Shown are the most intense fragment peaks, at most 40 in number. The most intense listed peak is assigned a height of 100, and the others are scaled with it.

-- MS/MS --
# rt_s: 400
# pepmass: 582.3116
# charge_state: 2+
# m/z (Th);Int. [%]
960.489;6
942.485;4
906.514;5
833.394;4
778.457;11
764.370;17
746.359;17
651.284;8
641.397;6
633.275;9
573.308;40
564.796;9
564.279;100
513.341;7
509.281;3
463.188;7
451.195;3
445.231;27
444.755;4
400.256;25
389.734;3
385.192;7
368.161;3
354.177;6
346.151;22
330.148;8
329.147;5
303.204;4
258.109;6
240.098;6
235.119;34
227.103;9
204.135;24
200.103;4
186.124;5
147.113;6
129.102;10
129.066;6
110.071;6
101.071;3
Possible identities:
1) EQQHQLPVGK (secure, 99%)
Modifications: none | Formula: C50H82N16O16 | Mass error: -0.7 ppm | Matched intensity: 48% | Backbone bonds with an ion: 8 of 9 | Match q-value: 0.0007 | Precursor neutral mass: 1162.609 Da | Peptide ends: one end was not made by the enzyme | Order not shown by the fragments: E1-Q2
Peak labels:
ion	m/z
parent-H2O^2	573.308
y4	400.256
y2	204.135
b6	764.370
b6-H2O	746.359
y7	778.457
y1-H2O	129.102
b5-H2O	633.275
b5	651.284
y5	513.341
b2	258.109
b8	960.489
y6	641.397
y1	147.113
Imm-H	110.071
b2-H2O	240.098
y8	906.514
y2-H2O	186.124
b8-H2O	942.485
y3	303.204
Imm-Q	101.071
y7^2	389.734
y9-NH3^2	509.281
b3-H2O	368.161

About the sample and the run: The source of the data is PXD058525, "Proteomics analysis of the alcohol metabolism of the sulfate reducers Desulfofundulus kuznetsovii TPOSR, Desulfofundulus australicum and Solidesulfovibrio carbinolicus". Conditions of this sample: organism: Desulfofundulus kuznetsovii; strain: TPOSR; material: cells; genotype: wild type; treatment: electron donor: butanol; dose: 5 mM; medium: sulfate basal medium with cobalt and vitamin B12; time: mid-exponential phase; setting: 55 °C. The digesting enzyme was trypsin. Instrument = Orbitrap Exploris 480; fragmentation = HCD.